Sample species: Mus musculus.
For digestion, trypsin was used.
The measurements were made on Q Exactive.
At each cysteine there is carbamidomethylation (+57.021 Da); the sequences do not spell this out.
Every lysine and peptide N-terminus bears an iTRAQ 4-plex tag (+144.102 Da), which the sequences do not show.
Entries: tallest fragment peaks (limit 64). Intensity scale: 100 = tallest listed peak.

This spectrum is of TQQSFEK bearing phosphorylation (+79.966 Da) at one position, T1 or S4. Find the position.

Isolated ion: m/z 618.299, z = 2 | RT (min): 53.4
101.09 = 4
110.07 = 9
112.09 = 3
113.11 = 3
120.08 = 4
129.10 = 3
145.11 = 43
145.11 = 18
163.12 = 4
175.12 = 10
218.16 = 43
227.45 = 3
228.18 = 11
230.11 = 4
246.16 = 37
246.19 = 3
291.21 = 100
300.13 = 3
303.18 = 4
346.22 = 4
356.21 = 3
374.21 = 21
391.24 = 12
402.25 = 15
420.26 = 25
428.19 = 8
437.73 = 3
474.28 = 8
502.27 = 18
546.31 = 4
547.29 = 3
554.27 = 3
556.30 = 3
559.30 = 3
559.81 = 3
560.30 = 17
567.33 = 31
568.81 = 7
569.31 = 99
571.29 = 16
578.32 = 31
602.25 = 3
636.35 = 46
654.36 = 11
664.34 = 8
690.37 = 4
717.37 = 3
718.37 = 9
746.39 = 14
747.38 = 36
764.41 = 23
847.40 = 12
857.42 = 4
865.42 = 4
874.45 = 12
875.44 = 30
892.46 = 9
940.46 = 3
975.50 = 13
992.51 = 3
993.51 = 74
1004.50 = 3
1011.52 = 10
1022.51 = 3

The location is S4: TQQS[Phospho]FEK. Checked against b1 at 246.16, b2 at 374.21 and b3 at 502.27: S4 fits, no fit for T1.

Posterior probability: 99%
What each peak is:
291.21 → y1
569.31 → precursor-H3PO4++
636.35 → y4-H3PO4
218.16 → a1
145.11 → cleaved tag
246.16 → b1
567.33 → y3
420.26 → y2
764.41 → y5-H3PO4
374.21 → b2
502.27 → b3
571.29 → b4-H3PO4
402.25 → y2-H2O
847.40 → b6-H3PO4
892.46 → y6-H3PO4
718.37 → b5-H3PO4
474.28 → a3
120.08 → Imm-F
346.22 → a2
356.21 → b2-H2O